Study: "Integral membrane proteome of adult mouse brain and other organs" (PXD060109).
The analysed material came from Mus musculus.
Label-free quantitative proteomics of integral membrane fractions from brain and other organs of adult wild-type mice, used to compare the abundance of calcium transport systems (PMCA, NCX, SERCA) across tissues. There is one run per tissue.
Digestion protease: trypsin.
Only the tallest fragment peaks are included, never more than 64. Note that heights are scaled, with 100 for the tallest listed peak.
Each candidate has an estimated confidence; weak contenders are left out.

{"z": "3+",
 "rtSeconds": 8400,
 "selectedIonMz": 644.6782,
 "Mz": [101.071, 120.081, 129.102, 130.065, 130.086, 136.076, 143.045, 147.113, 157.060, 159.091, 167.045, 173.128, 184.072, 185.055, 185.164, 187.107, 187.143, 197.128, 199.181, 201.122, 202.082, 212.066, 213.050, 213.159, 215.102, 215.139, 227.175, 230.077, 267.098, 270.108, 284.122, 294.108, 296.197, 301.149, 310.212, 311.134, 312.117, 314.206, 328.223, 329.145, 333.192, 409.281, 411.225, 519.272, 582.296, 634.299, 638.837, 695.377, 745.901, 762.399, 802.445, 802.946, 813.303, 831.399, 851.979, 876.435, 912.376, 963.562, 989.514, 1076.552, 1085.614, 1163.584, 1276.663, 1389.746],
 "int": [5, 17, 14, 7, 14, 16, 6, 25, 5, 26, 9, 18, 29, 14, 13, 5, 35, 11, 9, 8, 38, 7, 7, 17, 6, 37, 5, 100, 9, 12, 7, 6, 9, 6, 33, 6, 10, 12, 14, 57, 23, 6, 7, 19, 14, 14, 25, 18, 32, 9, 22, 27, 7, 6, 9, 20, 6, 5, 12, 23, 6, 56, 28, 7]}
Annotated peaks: 129.102 -> y1-H2O+; 130.086 -> y1-NH3+; 147.113 -> y1+; 159.091 -> imm(W); 173.128 -> int(LS-CO); 185.164 -> int(VL-CO); 187.107 -> int(DV-CO); 187.143 -> int(LT-CO); 197.128 -> int(LT-H2O); 199.181 -> int(LL-CO); 201.122 -> int(LS); 202.082 -> a2+; 212.066 -> b2-H2O+; 213.050 -> b2-NH3+; 213.159 -> int(VL); 215.102 -> int(DV); 215.139 -> int(LT); 227.175 -> int(LL); 230.077 -> b2+; 296.197 -> int(VLT-H2O); 301.149 -> a3+; 310.212 -> int(LTL-H2O); 311.134 -> b3-H2O+; 312.117 -> b3-NH3+; 314.206 -> int(VLT); 328.223 -> int(LTL); 329.145 -> b3+; 333.192 -> y2+; 519.272 -> y3+; 582.296 -> y9++; 634.299 -> y4+; 638.837 -> y10++; 695.377 -> y11++; 745.901 -> y12++; 762.399 -> y5+; 802.445 -> y13++; 802.946 -> y13++ 13C; 851.979 -> y14++; 876.435 -> y6+; 989.514 -> y7+; 1076.552 -> y8+; 1163.584 -> y9+; 1276.663 -> y10+; 1389.746 -> y11+
What it could be:
1. NDVLTLLSSINKDWWK - very high, 99%
Modifications: none
Monoisotopic mass: 1931.0153 Da
Precursor error: -1.3 ppm
Cleavages seen: 14 of 15
Measured neutral mass: 1931.013 Da
Order taken from the database: N1-D2